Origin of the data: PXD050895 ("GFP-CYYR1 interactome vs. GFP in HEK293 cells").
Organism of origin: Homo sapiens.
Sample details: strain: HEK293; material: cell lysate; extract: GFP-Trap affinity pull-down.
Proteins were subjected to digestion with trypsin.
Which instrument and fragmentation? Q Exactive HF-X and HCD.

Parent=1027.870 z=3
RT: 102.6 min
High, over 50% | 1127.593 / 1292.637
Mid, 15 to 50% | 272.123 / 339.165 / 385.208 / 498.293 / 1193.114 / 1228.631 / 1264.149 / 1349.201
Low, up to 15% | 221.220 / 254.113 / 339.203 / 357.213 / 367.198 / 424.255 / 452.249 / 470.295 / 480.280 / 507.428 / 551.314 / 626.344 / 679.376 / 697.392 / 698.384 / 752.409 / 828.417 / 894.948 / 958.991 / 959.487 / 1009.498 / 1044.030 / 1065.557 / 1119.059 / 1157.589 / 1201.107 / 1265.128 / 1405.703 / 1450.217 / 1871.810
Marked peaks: y(22) 2+ = 1127.593, y(23) 2+ = 1193.114, y(24) 2+ = 1228.631, y(25) 2+ = 1264.149, y(27) 2+ = 1349.201, b(3) = 272.123, b(4) = 385.208, b(5) = 498.293, b(7) = 626.344, b(8) = 697.392, b(9) = 828.417, b(3)-H2O = 254.113, b(4)-H2O = 367.198, b(5)-H2O = 480.280, b(8)-H2O = 679.376, a(4) = 357.213, a(5) = 470.295
Possible peptides: {"PSSLLGAAMPASTSAAALQEALENAGRLIDR": "possible, 60%"}